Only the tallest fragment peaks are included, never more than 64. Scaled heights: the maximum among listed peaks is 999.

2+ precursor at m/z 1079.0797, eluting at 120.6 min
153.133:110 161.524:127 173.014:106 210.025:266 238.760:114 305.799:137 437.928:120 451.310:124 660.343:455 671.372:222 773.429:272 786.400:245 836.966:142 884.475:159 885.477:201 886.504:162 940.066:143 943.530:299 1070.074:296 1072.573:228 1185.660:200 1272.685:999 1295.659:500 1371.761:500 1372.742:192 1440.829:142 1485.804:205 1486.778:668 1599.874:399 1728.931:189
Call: KTAQELN[Deamidated]VSLEGIIGTGGGVGR (98%)
PTMs: deamidation on N7
Error: +0.5 ppm
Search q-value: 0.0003
Neutral mass: 2156.145 Da
Ion assignments:
* 1272.685 = y14+
* 1486.778 = y16+
* 1371.761 = y15+
* 660.343 = y8+
* 1599.874 = y17+
* 943.530 = y11+
* 1070.074 = precursor-H2O++
* 773.429 = y9+
* 786.400 = b7+
* 1072.573 = y12+
* 671.372 = b6+
* 885.477 = b8+
* 1185.660 = y13+
* 1728.931 = y18+
* 886.504 = y10+

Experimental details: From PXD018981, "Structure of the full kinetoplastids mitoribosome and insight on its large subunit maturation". Species listed for the study: Leishmania tarentolae and Trypanosoma cruzi cruzi. The digesting enzyme was trypsin. Mass spectrometer used: Q Exactive.